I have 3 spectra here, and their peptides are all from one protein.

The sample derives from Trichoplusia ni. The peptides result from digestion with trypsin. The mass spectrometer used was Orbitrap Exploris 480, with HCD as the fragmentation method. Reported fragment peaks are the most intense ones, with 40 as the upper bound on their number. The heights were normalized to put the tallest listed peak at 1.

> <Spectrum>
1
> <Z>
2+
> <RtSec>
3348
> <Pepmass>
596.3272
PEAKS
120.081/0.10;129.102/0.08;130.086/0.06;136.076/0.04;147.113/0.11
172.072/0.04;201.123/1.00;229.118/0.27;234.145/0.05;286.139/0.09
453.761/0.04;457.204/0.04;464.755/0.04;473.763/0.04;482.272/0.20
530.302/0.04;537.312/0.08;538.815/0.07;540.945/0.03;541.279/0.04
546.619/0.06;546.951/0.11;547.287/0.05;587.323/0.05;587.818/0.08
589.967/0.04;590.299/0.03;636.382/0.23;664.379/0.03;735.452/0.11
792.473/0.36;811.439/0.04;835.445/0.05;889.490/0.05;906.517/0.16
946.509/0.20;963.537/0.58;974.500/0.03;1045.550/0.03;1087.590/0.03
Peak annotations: 147.113 y1, 234.145 y2, 537.312 y4, 636.382 y5, 735.452 y6, 792.473 y7, 906.517 y8, 453.761 y8++, 963.537 y9, 482.272 y9++, 538.815 y10++, 229.118 b2, 286.139 b3, 457.204 b5, 811.439 b8, 1045.550 b10, 129.102 y1-H2O, 130.086 y1-NH3, 889.490 y8-NH3, 946.509 y9-NH3, 473.763 y9-NH3++, 530.302 y10-NH3++, 201.123 a2, 587.323 p-H2O++, 587.818 p-NH3++, 172.072 GN internal, 120.081 immonium F
Leading candidate: DLGNGVVRFSK [very high, 99%]

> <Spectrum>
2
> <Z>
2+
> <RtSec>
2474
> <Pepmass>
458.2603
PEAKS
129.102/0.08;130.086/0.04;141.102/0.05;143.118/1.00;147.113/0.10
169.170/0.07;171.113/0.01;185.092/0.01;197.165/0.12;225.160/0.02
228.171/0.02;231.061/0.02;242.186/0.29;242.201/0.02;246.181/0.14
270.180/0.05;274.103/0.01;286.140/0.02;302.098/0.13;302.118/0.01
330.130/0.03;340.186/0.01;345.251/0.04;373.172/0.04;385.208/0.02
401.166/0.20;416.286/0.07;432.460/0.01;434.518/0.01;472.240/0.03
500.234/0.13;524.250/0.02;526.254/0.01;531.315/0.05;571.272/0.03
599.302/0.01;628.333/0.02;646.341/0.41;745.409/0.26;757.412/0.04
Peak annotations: 147.113 y1, 246.181 y2, 345.251 y3, 416.286 y4, 531.315 y5, 646.341 y6, 745.409 y7, 171.113 b1, 270.180 b2, 385.208 b3, 500.234 b4, 571.272 b5, 129.102 y1-H2O, 130.086 y1-NH3, 228.171 y2-H2O, 628.333 y6-H2O, 143.118 a1, 242.186 a2, 472.240 a4, 231.061 DD internal, 286.140 DAV internal, 302.098 DDA internal, 330.130 VDD internal, 401.166 VDDA internal
Leading candidate: [Carbamidomethyl]-LVDDAVVK [high, 85%]

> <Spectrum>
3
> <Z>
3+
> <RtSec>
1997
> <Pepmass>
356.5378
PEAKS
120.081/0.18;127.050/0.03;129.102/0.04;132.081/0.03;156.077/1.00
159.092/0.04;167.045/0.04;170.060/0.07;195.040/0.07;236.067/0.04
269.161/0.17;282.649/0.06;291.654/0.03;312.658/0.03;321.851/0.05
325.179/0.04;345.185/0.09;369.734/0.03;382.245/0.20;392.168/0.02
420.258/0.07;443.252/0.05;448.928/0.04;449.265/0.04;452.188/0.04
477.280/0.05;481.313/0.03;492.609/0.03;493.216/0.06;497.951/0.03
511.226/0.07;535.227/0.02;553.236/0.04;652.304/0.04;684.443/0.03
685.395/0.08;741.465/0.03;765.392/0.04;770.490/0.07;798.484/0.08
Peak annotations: 156.077 y1, 269.161 y2, 382.245 y3, 481.313 y4, 369.734 y6++, 420.258 y7++, 477.280 y9++
Leading candidate: NGGTRTVLLH [very high, 99%]

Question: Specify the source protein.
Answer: Large ribosomal subunit protein eL6 (LOC113503104, A0A7E5WJ27).

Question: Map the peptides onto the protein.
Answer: DLGNGVVRFSK (32-42), NGGTRTVLLH (80-89), LVDDAVVK (233-240).

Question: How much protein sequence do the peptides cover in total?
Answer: 29 of 272 residues (11%).